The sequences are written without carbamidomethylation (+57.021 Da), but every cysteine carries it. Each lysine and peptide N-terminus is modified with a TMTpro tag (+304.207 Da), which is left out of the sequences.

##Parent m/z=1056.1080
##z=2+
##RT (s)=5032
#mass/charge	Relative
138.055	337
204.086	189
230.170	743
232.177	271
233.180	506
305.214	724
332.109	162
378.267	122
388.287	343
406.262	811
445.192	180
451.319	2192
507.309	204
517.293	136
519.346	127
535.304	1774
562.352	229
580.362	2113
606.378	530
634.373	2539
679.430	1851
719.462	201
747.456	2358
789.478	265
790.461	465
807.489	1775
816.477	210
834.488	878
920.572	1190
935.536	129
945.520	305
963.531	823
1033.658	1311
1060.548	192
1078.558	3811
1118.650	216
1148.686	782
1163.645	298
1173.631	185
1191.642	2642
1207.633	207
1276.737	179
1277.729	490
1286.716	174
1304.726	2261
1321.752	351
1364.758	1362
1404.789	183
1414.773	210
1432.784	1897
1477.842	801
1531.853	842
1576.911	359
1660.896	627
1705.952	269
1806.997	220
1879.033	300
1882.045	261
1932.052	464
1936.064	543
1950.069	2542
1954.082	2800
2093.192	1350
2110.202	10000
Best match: TEVLSEDLLQVEK
Reliability: 99%
Molecular formula: C81[13C]14H161N17[15N]4O31
Precursor error: -0.2 ppm
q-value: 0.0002
From protein: Rho GTPase-activating protein 44 (Arhgap44, F1LQX4)
Protein's organism: Rattus norvegicus
Neutral mass: 2110.201 Da
Order not fixed by the main ion series: none
Peak identities:
451.319 → y1
580.362 → y2
679.430 → y3
807.489 → y4
920.572 → y5
1033.658 → y6
1148.686 → y7
1277.729 → y8
1364.758 → y9
1477.842 → y10
1576.911 → y11
1705.952 → y12
406.262 → b1
535.304 → b2
634.373 → b3
747.456 → b4
834.488 → b5
963.531 → b6
1078.558 → b7
1191.642 → b8
1304.726 → b9
1432.784 → b10
1531.853 → b11
1660.896 → b12
562.352 → y2-H2O
789.478 → y4-H2O
790.461 → y4-NH3
517.293 → b2-H2O
816.477 → b5-H2O
945.520 → b6-H2O
1060.548 → b7-H2O
1173.631 → b8-H2O
1286.716 → b9-H2O
1414.773 → b10-H2O
378.267 → a1
507.309 → a2
606.378 → a3
719.462 → a4
935.536 → a6
1163.645 → a8
1276.737 → a9
1404.789 → a10
332.109 → internal SED
445.192 → internal LSED
305.214 → intact tag

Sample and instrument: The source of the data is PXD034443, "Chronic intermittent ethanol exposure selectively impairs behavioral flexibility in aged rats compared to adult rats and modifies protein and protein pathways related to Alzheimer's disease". Sample organism: Rattus norvegicus. Sample details: material: hippocampus; time: aged (70 weeks old at start); tmt mix: ethanol gavage and water gavage rats; fraction: 20. The protease used was trypsin. The data come from Q Exactive HF.